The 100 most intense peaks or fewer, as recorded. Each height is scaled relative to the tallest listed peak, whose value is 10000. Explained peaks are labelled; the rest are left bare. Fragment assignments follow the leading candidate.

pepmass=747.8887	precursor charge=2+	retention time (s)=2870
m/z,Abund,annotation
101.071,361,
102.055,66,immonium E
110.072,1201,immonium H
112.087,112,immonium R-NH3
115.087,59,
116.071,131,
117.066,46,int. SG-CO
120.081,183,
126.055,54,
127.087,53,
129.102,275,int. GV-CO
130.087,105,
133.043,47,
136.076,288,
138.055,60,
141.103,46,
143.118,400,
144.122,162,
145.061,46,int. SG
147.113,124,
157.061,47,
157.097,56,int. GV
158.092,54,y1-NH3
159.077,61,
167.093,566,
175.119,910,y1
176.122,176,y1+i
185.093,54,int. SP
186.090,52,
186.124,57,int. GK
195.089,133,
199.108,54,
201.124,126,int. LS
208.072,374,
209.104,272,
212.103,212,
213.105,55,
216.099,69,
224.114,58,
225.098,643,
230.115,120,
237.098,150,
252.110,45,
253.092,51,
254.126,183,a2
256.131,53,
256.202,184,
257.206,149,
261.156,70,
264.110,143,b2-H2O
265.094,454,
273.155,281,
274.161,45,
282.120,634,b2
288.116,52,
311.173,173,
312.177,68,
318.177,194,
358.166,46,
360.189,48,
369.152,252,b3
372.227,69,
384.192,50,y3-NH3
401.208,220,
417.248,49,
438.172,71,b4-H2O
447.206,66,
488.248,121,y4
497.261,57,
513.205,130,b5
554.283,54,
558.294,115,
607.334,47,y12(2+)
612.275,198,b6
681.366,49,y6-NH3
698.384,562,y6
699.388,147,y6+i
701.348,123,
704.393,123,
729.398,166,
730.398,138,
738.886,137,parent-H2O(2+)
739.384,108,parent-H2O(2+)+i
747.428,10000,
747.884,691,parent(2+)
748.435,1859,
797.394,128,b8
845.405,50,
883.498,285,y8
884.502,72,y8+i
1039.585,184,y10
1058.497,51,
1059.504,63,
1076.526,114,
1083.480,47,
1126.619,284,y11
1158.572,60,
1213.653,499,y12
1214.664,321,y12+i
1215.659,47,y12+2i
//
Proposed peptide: SH[Carbamidomethyl]SSGVGKPLSPER
Estimated probability: 50%
Alternative assignments: [Carbamidomethyl]-SHSSGVGKPLSPER - 35%
Species: Homo sapiens
Measured neutral mass: 1493.763 Da

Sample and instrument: Sample origin: Homo sapiens. Sample conditions: material: skin stratum corneum (tape strip); clinical group: actinic keratosis lesion. Digestion enzyme: trypsin. Precursors were fragmented using HCD; instrument: Q Exactive.